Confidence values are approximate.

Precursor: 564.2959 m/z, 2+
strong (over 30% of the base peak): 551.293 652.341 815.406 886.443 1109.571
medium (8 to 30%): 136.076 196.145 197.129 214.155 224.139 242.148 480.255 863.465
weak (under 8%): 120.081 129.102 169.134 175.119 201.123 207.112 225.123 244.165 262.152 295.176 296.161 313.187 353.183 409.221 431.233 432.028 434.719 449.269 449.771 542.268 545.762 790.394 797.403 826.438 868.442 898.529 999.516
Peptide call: QLAYTAAFSR - almost certain, 99%
Modifications: none | Theoretical neutral mass: 1126.5771 Da | Precursor error: +0.1 ppm | Matched intensity: 71% | Cleavages seen: 8 of 9
What each peak is: {"Imm-F": 120.081, "Imm-Y": 136.076, "y1": 175.119, "a2": 214.155, "b2-H2O": 224.139, "b2-NH3": 225.123, "b2": 242.148, "y2": 262.152, "b3-H2O": 295.176, "b3-NH3": 296.161, "b3": 313.187, "y3": 409.221, "y8-H2O++": 434.719, "y4": 480.255, "y5": 551.293, "y6": 652.341, "y7": 815.406, "y8": 886.443}

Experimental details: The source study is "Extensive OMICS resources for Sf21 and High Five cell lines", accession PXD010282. The study covers Spodoptera frugiperda and Trichoplusia ni. Recorded for this sample: strain: High Five; material: cells; extract: tryptic peptides, high pH reversed-phase prefractionated; method: MaxQuant Andromeda peak list, HCD FTMS. Peptides were generated by digestion with trypsin. Fragments with a clear isotope pattern were recalculated as singly charged ions.